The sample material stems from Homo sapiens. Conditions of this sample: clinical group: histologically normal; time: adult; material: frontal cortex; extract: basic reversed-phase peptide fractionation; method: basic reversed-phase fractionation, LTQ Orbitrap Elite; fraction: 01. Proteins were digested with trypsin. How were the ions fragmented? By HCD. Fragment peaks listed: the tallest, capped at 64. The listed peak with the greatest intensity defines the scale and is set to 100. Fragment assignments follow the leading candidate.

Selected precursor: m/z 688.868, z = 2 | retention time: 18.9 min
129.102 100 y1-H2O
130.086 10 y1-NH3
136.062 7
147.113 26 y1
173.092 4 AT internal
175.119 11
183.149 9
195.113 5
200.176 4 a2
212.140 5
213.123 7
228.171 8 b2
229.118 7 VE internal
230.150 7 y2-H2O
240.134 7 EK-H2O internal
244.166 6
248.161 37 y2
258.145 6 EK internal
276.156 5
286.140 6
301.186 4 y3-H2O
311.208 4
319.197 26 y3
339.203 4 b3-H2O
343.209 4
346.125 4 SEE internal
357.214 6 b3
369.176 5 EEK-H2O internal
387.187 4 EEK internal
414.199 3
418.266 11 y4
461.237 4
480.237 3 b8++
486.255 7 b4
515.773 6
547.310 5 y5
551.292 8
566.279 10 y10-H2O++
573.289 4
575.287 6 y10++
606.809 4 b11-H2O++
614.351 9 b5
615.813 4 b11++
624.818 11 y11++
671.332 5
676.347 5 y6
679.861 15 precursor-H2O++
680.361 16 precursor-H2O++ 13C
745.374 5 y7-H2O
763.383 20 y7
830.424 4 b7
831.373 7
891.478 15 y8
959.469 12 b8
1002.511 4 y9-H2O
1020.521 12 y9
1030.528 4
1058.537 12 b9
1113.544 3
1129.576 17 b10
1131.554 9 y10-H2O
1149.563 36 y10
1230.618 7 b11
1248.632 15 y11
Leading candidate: KVEEKSEEVATK (confident, 99%)
Mods: none
Molecular formula: C58H101N15O23
Calculated monoisotopic mass: 1375.7195 Da
Species: Homo sapiens
Measured neutral mass: 1375.721 Da
Order not fixed by the main ion series: none